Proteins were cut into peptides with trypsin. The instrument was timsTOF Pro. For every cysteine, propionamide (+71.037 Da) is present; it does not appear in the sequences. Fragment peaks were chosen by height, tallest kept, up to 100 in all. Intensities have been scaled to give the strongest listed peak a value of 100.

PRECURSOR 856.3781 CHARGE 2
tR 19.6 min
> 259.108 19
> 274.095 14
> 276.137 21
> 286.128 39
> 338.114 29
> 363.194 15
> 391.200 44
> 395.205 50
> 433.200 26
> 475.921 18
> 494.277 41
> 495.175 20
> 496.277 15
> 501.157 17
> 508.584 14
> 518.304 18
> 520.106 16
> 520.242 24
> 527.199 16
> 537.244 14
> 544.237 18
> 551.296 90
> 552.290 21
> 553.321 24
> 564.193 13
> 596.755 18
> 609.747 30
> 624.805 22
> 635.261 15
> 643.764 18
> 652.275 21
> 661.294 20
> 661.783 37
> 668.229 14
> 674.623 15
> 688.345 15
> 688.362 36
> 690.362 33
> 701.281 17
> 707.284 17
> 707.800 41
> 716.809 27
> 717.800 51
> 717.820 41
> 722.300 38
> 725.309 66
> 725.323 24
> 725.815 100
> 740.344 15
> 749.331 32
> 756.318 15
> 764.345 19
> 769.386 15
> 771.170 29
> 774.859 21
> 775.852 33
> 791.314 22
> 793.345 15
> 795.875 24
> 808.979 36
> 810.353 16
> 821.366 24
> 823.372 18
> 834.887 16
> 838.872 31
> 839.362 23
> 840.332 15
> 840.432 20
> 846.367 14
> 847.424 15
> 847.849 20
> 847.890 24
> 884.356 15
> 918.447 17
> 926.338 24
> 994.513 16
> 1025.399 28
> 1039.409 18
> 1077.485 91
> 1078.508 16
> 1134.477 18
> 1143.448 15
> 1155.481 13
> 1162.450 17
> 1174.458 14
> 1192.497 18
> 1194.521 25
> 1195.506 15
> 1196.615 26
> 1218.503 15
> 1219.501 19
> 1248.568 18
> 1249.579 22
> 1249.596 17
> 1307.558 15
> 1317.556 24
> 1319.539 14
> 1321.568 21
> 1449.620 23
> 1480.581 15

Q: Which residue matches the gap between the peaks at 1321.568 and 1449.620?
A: The separation is 128.052, consistent with glutamine (Q) at residue mass 128.059.

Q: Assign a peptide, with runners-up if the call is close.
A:
- YVQEDSCQHGVYGR [0.99]

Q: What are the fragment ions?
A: {"y(3)": 395.205, "y(4)": 494.277, "y(5)": 551.296, "y(6)": 688.345, "y(9)": 1077.485, "y(10)": 1192.497, "y(10) 2+": 596.755, "y(11)": 1321.568, "y(11) 2+": 661.294, "y(12)": 1449.620, "y(12) 2+": 725.309, "y(13) 2+": 774.859, "b(3)": 391.200, "b(4)": 520.242, "b(5)": 635.261, "b(6)": 722.300, "b(10)": 1218.503, "b(10) 2+": 609.747, "b(11)": 1317.556, "y(11)-H2O 2+": 652.275, "y(12)-NH3 2+": 716.809, "b(9)-H2O": 1143.448, "p-NH3 2+": 847.849, "y(12) 2+ isotope": 725.815, "b(10) isotope": 1219.501}

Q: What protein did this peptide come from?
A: Myotubularin-related protein 12 (MTMR12, Q9C0I1), residues 61 to 74.